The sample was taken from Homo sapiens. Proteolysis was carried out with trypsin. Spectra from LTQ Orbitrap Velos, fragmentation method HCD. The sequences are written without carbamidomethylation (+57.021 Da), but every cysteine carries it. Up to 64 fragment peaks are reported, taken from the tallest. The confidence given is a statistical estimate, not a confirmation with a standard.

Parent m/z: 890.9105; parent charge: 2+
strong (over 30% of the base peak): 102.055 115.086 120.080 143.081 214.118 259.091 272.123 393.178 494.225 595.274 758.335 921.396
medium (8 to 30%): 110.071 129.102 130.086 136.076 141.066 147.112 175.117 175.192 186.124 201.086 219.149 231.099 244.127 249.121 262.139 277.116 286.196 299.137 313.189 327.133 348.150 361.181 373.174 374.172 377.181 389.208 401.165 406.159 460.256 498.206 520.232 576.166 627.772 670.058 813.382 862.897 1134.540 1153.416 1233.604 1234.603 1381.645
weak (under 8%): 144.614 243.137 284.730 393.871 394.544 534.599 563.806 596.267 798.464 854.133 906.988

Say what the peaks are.
102.055  immonium E
115.086  a2
120.080  immonium F
129.102  y1-H2O
130.086  y1-NH3
136.076  immonium Y
143.081  b2
147.112  y1
186.124  int(VN-CO)
201.086  int(AE)
214.118  int(VN)
231.099  int(EE-CO)
244.127  a3
249.121  int(EF-CO)
259.091  int(EE)
262.139  y2
272.123  b3
277.116  int(EF)
299.137  int(YY-CO)
313.189  int(VNV)
327.133  int(YY)
373.174  a4
377.181  int(NVY)
393.178  y3
401.165  b4
406.159  int(EEF)
460.256  int(FVNV)
494.225  y4
595.274  y5
758.335  y6
921.396  y7

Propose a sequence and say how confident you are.
AAEEFVNVYYTTMDK, probability 99%

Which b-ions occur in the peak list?
b2, b3 and b4.